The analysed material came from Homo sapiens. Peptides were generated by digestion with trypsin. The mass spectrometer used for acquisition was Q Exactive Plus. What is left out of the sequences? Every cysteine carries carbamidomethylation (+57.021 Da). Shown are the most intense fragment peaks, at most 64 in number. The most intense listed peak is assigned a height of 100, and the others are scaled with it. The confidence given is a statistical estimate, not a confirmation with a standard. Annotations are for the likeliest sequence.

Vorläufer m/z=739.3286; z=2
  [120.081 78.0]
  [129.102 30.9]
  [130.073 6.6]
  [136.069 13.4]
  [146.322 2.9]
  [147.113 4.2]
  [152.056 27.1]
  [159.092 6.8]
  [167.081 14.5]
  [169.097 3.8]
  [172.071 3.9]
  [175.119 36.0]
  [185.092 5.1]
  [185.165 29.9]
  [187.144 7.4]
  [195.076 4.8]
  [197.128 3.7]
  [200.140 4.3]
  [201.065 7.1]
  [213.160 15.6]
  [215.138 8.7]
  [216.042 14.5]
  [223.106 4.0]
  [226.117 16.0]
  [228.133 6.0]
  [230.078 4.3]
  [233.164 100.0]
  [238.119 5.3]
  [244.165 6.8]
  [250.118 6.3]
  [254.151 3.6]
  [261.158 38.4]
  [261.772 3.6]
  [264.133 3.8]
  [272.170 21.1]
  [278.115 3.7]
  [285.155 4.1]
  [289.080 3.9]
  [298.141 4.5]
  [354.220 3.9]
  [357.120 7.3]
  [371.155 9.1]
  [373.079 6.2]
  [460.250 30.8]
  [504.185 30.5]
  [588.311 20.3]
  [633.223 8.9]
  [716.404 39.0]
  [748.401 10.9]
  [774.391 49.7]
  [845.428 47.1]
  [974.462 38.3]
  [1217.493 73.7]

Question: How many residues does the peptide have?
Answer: Length: 11 residues.

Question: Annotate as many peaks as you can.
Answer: 175.119 (y1); 460.250 (y4); 588.311 (y5); 774.391 (y6); 845.428 (y7); 974.462 (y8); 1217.493 (y9); 261.158 (b2); 504.185 (b3); 633.223 (b4); 233.164 (a2); 285.155 (int QGV); 357.120 (int IY(ph)); 373.079 (int Y(ph)E); 120.081 (imm. F); 159.092 (imm. W); 216.042 (imm. Y(ph))

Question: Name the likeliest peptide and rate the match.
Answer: FIY(ph)EAWQGVER (almost certain)